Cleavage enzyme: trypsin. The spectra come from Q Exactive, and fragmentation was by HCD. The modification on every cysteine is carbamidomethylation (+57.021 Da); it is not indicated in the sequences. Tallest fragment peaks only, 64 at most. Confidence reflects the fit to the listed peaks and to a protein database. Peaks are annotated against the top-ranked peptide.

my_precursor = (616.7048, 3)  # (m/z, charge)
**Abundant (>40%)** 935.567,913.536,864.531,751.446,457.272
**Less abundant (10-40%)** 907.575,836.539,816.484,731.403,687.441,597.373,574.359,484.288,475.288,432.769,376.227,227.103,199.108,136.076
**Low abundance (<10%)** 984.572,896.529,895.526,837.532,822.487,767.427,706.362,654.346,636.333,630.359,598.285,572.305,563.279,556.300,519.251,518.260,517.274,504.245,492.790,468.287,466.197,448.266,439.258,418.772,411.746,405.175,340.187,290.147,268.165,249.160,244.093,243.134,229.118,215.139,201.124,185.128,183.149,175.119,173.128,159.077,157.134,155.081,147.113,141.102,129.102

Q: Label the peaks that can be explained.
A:
147.113: y(1)
475.288: y(4)
574.359: y(5)
687.441: y(6)
816.484: y(7)
913.536: y(8)
457.272: y(8)++
984.572: y(9)
492.790: y(9)++
484.288: b(4)
597.373: b(5)
751.446: b(7)
376.227: b(7)++
864.531: b(8)
432.769: b(8)++
935.567: b(9)
468.287: b(9)++
129.102: y(1)-H2O
895.526: y(8)-H2O
448.266: y(8)-H2O++
836.539: a(8)
907.575: a(9)
155.081: int(PG)
157.134: int(LA-CO)
185.128: int(LA)
199.108: int(PE-CO)
201.124: int(DL-CO)
215.139: int(TL)
227.103: int(PE)
229.118: int(DL)
243.134: int(EL)
268.165: int(LPG)
340.187: int(PEL)
439.258: int(PELV)
654.346: int(PELVNT)

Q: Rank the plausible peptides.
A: LRVDLPGLAPELVNTLK, 0.99

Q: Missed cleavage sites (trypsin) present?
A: 1 altogether: after R2.